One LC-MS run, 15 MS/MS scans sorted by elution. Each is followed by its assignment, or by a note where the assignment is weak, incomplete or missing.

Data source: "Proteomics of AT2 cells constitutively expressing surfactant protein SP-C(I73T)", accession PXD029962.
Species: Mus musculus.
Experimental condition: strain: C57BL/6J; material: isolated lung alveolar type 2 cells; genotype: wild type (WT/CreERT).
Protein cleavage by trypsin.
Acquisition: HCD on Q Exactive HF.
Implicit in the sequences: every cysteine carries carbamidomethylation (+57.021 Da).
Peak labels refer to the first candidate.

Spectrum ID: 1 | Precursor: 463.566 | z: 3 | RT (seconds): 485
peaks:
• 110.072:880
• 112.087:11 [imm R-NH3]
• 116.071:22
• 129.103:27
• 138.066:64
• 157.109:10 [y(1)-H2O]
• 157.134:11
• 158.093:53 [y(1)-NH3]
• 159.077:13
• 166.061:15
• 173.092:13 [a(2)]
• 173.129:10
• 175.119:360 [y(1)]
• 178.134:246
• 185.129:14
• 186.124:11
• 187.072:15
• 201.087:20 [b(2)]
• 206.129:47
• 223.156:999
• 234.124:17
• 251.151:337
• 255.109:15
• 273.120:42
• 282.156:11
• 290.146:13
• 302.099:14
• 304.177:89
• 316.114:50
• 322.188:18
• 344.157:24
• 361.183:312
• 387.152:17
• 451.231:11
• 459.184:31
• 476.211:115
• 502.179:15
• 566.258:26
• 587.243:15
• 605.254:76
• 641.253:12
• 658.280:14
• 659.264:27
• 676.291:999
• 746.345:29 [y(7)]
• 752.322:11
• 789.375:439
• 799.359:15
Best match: EAGTVGKGGEQAER, probability 0.60 / AASCRRAPSAADR, probability 0.15
The evidence is split between these peptides.
Another precursor seems to contribute: HIAEDADR, charge 2, m/z 463.72; its peaks: b(2) 251.151, y(2) 290.146, b(3) 322.188, y(3) 361.183, b(4) 451.231, y(4) 476.211, b(5) 566.258, y(5) 605.254, y(6) 676.291, b(7) 752.322, y(7) 789.375

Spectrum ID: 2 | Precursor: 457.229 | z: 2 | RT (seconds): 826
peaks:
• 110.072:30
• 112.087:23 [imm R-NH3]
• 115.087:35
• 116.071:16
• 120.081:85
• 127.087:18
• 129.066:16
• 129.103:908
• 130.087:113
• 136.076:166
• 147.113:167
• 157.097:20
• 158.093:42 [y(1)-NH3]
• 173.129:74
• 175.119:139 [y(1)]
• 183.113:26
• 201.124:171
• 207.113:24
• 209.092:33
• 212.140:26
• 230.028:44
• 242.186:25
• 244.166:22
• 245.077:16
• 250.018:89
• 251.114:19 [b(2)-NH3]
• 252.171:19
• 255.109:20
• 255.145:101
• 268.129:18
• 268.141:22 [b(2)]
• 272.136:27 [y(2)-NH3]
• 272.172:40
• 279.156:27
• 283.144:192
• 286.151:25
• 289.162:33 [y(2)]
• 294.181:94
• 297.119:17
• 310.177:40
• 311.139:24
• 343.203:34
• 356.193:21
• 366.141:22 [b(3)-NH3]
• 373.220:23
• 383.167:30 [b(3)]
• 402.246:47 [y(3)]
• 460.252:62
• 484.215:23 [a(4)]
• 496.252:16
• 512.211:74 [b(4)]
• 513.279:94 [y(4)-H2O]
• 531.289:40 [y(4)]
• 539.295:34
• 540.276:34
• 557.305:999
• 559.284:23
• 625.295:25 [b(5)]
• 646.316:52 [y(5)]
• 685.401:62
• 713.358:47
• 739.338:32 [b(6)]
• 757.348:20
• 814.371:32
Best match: [Gln->pyro-Glu]-QRDELNR, probability 0.90
Backbone bonds with an ion: 5 of 6
Source protein: Platelet-activating factor acetylhydrolase IB subunit beta (Pafah1b1, P63005)
Order not shown by the fragments: Q1-R2

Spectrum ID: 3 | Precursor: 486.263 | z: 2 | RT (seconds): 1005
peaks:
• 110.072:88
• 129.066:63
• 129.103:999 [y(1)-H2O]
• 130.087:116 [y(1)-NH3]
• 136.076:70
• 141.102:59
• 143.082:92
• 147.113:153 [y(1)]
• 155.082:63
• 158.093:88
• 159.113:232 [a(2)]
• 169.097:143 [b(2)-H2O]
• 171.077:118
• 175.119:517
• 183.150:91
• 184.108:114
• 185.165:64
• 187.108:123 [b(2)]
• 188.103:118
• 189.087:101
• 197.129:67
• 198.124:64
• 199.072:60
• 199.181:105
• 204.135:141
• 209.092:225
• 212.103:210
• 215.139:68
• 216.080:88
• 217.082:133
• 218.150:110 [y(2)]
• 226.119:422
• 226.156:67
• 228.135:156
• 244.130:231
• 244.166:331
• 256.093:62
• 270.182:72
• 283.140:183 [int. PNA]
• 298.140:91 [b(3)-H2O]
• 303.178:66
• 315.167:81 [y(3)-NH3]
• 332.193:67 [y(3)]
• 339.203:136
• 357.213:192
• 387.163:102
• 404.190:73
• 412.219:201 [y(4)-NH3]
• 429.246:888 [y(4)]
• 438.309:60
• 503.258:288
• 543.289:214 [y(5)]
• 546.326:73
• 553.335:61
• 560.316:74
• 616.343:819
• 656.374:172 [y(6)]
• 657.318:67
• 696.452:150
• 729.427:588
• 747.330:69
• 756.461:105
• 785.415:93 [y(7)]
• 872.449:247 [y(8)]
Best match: VSELNPNAK, probability 0.99
Backbone bonds with an ion: 8 of 8
Source protein: La-related protein 4B (Larp4b, Q6A0A2)
Order not shown by the fragments: none

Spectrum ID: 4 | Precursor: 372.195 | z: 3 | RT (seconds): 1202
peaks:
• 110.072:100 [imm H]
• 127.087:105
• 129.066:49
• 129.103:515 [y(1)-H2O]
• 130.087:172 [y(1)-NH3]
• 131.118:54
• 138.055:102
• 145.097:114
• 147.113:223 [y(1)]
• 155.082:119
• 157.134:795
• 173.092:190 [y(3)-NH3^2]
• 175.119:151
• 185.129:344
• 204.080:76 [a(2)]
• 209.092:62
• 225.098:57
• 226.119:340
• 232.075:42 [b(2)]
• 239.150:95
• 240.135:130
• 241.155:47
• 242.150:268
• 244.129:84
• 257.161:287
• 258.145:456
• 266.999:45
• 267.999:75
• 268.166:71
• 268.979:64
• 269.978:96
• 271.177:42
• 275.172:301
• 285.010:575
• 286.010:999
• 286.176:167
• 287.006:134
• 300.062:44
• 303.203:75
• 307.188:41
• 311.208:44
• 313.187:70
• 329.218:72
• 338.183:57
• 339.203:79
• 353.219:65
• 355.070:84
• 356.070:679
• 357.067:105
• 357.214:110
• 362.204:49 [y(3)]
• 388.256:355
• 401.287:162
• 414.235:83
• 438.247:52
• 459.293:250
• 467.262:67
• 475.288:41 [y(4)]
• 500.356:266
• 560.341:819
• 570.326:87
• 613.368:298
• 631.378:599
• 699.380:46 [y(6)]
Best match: ACALSHINTK, probability 0.90
Backbone bonds with an ion: 5 of 9
Source protein: Quinone oxidoreductase-like protein 1 (Cryzl1, Q921W4)
Order not shown by the fragments: A1-C2, A3-L4, S5-H6, N8-T9
Another precursor seems to contribute: LATALQK, charge 2, m/z 372.74; its peaks: b(2) 185.129, y(2) 275.172, b(3) 286.176, b(4) 357.214, y(3) 388.256, y(4) 459.293, y(5) 560.341, y(6) 631.378

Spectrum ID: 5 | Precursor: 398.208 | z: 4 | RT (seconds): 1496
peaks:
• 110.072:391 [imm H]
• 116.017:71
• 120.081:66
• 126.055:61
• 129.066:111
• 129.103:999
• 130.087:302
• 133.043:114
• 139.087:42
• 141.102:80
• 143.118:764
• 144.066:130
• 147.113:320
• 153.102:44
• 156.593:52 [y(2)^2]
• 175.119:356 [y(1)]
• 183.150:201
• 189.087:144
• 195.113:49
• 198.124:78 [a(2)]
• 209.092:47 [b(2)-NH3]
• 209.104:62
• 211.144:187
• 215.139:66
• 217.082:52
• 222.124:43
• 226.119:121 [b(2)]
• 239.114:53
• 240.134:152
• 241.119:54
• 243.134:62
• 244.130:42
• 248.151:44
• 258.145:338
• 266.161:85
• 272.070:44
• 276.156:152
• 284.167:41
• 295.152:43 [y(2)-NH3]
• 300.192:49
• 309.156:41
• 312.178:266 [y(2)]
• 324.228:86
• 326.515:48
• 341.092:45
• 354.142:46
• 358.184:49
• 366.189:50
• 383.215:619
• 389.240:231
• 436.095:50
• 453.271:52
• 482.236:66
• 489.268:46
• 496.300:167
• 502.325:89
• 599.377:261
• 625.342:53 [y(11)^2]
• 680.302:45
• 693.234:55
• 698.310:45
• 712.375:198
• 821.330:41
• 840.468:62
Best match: QPDLSNIAVQPDHR, probability 0.90
Backbone bonds with an ion: 4 of 13
Source protein: Alpha-1,3-mannosyl-glycoprotein 2-beta-N-acetylglucosaminyltransferase (Mgat1, P27808)
Order not shown by the fragments: Q1-P2, L4-D12
Another precursor seems to contribute: DTHKSEIAHR, charge 3, m/z 398.54; its peaks: b(2) 217.082, b(3) 354.142, y(3) 383.215, b(4) 482.236, y(4) 496.300, b(6) 698.310, y(6) 712.375, y(7) 840.468

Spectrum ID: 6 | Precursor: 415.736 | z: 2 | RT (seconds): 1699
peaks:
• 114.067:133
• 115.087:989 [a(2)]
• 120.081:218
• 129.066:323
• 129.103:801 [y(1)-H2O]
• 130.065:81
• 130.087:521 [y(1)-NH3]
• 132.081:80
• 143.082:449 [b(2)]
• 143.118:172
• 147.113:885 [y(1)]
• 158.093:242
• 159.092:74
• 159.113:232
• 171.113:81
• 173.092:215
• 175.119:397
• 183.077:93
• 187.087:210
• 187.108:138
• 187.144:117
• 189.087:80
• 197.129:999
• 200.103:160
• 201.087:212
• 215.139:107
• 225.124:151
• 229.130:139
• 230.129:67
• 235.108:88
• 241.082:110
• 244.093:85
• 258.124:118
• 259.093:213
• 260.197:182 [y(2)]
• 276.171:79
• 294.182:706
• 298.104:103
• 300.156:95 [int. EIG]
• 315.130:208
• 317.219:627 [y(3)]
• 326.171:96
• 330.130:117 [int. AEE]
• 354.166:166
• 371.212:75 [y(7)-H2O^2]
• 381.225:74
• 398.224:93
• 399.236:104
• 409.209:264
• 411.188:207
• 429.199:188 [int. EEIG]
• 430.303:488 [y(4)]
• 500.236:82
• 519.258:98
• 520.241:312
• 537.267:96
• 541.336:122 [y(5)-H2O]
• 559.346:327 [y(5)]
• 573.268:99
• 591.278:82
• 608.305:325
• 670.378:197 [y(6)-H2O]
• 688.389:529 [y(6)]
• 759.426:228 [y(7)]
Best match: AAEEIGIK, probability 0.99
Backbone bonds with an ion: 7 of 7
Source protein: C-1-tetrahydrofolate synthase, cytoplasmic (Mthfd1, Q922D8)
Order not shown by the fragments: none

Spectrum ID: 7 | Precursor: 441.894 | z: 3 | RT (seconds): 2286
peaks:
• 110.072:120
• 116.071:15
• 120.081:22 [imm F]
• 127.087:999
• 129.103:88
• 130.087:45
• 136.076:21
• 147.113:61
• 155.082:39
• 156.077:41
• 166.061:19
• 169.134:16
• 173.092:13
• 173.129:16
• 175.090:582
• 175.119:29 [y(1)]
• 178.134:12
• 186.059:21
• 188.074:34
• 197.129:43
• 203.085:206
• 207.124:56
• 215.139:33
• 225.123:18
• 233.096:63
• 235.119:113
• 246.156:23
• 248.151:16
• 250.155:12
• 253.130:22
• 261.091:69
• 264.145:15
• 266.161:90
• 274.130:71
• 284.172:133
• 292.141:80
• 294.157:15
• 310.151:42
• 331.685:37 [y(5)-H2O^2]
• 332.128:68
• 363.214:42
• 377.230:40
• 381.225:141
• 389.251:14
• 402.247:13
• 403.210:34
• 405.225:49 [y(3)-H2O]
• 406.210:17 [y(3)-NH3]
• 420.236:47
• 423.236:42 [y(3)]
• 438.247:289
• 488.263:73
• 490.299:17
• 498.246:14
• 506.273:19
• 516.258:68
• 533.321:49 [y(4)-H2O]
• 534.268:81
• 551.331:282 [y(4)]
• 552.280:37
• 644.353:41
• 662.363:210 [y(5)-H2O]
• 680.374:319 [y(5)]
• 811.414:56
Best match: GLEAICEKFTR, probability 0.65

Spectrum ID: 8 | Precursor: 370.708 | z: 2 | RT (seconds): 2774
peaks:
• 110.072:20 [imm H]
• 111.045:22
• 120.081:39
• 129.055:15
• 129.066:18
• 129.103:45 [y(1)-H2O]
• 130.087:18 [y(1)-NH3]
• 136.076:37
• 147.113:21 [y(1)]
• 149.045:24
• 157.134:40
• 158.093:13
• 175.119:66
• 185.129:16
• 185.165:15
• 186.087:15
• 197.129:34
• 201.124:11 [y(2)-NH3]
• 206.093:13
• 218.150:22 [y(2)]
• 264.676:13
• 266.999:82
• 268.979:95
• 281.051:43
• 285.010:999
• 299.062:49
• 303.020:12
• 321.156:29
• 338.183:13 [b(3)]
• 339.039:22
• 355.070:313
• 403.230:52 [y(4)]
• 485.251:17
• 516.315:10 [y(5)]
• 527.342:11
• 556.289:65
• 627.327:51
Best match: SHLGQAK, probability 0.90
Backbone bonds with an ion: 4 of 6
Source protein: Thyroid hormone receptor interactor 12 (Trip12, A0A087WP92)
Order not shown by the fragments: S1-H2, G4-Q5

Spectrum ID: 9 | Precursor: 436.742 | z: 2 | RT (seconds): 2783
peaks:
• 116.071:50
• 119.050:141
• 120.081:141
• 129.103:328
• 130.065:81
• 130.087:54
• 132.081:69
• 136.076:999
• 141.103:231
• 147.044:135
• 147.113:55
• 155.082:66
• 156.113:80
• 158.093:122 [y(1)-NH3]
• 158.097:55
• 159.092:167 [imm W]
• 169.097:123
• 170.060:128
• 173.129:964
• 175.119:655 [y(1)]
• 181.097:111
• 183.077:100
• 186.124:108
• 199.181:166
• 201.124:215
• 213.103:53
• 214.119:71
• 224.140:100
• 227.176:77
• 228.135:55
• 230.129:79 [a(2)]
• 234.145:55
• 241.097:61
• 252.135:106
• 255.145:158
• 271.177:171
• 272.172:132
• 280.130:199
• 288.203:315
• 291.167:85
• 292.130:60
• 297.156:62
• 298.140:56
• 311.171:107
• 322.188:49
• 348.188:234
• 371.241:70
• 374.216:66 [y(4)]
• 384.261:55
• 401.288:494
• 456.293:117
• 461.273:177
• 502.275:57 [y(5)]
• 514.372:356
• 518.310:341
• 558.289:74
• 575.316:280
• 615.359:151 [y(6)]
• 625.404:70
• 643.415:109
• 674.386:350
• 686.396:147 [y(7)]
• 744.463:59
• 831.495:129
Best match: WALQAGAR, probability 0.90
Backbone bonds with an ion: 5 of 7
Source protein: UDP-N-acetylhexosamine pyrophosphorylase-like protein 1 (Uap1l1, Q3TW96)
Order not shown by the fragments: A5-A7

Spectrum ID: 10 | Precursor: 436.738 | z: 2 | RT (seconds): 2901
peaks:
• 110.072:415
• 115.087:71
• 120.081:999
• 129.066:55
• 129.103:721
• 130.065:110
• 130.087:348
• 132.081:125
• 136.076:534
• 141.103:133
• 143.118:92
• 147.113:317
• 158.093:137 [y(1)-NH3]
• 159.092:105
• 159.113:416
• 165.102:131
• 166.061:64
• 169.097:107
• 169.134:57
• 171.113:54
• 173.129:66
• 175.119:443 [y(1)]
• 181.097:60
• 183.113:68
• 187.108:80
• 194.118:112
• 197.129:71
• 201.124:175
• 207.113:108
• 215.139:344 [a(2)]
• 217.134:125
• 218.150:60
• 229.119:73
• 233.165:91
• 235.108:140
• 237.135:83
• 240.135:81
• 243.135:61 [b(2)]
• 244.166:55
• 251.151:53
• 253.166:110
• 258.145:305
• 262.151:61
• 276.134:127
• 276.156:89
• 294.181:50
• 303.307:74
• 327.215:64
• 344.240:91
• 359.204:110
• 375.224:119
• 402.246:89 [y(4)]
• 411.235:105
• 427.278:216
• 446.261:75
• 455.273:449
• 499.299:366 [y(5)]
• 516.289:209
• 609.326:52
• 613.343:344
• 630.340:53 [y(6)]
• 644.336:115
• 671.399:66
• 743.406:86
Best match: ELMPAVGR, probability 0.90
Backbone bonds with an ion: 4 of 7
Source protein: Probable E3 ubiquitin-protein ligase HERC4 (Herc4, Q6PAV2)
Order not shown by the fragments: E1-L2, A5-G7

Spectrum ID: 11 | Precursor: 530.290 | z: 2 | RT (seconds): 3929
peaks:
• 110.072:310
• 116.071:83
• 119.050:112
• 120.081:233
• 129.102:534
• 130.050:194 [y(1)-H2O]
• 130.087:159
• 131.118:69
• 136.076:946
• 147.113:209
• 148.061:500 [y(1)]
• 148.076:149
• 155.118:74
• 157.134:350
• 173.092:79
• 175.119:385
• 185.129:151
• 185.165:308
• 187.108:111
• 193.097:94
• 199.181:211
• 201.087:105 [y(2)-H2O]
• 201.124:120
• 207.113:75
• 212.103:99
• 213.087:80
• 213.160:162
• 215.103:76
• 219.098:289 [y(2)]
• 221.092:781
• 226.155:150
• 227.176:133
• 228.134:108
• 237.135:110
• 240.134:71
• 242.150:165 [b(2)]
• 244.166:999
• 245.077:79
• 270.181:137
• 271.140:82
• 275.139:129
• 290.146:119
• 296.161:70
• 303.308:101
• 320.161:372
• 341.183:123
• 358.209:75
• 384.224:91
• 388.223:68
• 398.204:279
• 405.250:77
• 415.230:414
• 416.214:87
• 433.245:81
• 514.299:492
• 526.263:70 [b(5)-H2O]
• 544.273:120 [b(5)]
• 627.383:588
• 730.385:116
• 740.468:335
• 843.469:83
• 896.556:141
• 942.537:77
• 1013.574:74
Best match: LQSTNLALAE, probability 0.90
Backbone bonds with an ion: 4 of 9
Source protein: BAG family molecular chaperone regulator 1 (Bag1, Q60739)
Order not shown by the fragments: L1-Q2, S3-N5, L6-L8

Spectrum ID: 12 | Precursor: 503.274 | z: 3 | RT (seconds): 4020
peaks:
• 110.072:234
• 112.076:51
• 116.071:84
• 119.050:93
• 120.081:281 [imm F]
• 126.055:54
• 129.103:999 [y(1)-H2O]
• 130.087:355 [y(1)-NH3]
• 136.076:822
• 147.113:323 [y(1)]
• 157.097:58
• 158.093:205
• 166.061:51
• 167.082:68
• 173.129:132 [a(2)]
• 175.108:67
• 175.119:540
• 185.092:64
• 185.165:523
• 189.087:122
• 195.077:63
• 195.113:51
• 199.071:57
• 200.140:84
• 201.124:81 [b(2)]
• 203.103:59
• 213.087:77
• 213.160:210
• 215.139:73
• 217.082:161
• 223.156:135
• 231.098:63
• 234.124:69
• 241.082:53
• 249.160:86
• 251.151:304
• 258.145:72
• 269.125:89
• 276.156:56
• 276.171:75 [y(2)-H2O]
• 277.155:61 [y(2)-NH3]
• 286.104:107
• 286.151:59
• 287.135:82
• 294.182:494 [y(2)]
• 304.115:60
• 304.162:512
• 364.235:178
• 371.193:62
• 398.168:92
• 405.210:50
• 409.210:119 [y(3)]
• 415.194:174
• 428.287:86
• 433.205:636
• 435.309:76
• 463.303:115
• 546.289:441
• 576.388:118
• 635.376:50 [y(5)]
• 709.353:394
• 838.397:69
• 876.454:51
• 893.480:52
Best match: ISESAKQELIDFK, probability 0.90
Backbone bonds with an ion: 5 of 12
Source protein: Sorting nexin-6 (Snx6, Q6P8X1)
Order not shown by the fragments: I1-S2, E3-E8

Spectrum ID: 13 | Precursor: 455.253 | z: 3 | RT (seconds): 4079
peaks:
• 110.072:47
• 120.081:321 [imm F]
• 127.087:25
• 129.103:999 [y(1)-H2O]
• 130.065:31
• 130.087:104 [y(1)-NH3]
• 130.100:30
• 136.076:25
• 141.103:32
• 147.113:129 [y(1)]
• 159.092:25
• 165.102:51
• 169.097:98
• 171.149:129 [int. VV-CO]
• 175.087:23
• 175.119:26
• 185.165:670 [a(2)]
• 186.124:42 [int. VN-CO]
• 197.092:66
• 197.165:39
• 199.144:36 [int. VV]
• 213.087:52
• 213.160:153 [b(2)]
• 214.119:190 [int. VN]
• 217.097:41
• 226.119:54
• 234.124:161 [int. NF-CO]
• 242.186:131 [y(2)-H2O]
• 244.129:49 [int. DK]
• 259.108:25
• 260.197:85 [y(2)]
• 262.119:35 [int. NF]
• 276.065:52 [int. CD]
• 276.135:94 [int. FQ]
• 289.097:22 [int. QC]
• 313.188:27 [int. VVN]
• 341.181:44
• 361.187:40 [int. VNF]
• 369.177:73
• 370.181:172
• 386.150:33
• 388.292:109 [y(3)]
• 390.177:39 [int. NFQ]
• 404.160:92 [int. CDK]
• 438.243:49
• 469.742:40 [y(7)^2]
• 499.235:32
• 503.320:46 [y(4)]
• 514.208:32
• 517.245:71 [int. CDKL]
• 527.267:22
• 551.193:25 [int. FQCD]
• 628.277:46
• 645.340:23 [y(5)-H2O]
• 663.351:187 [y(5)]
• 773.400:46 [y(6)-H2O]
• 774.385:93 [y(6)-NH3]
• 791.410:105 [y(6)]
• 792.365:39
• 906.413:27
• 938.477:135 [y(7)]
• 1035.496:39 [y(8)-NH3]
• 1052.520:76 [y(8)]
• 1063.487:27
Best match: LVVNFQCDKLK, probability 0.99
Backbone bonds with an ion: 9 of 10
Source protein: Protein-glutamine gamma-glutamyltransferase 2 (Tgm2, P21981)
Order not shown by the fragments: L1-V2

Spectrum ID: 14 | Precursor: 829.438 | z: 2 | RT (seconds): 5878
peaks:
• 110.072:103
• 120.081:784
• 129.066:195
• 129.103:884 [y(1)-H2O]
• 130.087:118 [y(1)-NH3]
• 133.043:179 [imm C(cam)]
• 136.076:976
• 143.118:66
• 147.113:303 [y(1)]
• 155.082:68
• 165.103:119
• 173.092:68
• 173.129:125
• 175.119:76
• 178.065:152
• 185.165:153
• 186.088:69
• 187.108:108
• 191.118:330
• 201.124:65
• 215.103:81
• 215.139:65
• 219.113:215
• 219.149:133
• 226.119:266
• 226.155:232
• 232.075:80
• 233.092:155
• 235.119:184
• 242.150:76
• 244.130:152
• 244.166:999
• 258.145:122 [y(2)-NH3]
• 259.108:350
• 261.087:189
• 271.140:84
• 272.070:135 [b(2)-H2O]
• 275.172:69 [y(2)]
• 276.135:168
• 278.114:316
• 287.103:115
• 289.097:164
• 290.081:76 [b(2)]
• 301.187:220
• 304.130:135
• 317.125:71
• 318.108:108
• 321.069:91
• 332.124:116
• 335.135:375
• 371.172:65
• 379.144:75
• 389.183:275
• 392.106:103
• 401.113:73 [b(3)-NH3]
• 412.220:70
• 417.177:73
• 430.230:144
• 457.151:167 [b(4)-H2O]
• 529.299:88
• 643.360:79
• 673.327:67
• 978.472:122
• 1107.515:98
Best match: ECQGLQVQVDLLQK, probability 0.60

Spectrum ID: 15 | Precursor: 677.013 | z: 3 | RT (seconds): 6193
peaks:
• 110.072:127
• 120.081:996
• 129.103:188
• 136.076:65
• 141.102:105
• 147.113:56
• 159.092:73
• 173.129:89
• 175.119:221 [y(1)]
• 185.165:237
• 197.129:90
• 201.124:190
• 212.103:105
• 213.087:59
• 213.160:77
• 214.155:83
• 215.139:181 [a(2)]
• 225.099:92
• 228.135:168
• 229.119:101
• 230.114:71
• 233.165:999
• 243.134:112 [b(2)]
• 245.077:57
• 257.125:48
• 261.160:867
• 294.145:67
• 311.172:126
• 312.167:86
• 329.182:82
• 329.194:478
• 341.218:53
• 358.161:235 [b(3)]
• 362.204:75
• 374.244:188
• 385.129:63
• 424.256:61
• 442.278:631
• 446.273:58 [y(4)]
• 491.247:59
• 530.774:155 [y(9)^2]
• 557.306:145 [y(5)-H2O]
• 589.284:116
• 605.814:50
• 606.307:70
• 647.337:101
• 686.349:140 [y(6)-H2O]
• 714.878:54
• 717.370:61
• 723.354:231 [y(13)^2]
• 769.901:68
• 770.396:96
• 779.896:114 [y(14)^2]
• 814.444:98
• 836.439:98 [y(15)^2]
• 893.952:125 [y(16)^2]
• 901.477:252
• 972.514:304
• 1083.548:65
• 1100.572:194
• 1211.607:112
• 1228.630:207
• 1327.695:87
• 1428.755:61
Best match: LEDLLAQADAEREELASR, probability 0.90
Backbone bonds with an ion: 7 of 17
Source protein: Ciliary rootlet coiled-coil protein 2 (Crocc2, F6XLV1)
Order not shown by the fragments: L1-E2, A6-D9, A10-E14, L15-S17
Another precursor seems to contribute: LFLVQTVQQASKEDIPGR, charge 3, m/z 677.04; its peaks: b(2) 261.160, y(3) 329.194, b(3) 374.244, y(4) 442.278, y(7) 814.444, y(8) 901.477, y(9) 972.514, y(10) 1100.572, y(11) 1228.630, y(12) 1327.695, y(13) 1428.755